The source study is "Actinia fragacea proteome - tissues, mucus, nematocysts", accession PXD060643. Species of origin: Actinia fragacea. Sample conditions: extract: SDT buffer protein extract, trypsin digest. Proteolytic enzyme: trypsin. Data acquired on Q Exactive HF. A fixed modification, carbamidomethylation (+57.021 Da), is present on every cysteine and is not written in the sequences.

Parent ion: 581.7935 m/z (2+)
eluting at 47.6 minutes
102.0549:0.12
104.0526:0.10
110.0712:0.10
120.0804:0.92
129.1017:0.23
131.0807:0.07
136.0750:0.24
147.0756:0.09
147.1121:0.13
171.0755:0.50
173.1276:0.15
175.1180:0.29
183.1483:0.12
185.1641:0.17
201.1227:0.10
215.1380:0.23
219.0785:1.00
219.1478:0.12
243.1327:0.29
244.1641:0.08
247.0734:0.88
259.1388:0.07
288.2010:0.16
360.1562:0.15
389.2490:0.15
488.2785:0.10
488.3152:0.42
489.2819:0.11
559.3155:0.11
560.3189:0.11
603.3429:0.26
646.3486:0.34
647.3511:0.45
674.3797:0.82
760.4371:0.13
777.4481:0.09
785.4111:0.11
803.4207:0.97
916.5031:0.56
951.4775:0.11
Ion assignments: immonium E 102.0549; immonium M 104.0526; y1 175.1180; internal IT 215.1380; a2 219.0785; internal LE 243.1327; b2 247.0734; y2-NH3 259.1388; b3 360.1562; y3 389.2490; y4 488.3152; y5 603.3429; y6 674.3797; y7-H2O 785.4111; y7 803.4207; y8 916.5031
Best hit: DMLEADVITR (secure, 99%)
PTMs: none
Monoisotopic mass: 1161.5700 Da
Mass error: +2.1 ppm
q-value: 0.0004
Cleavage: one end was not made by the enzyme
Residues the ladder does not order: D1-M2, I8-T9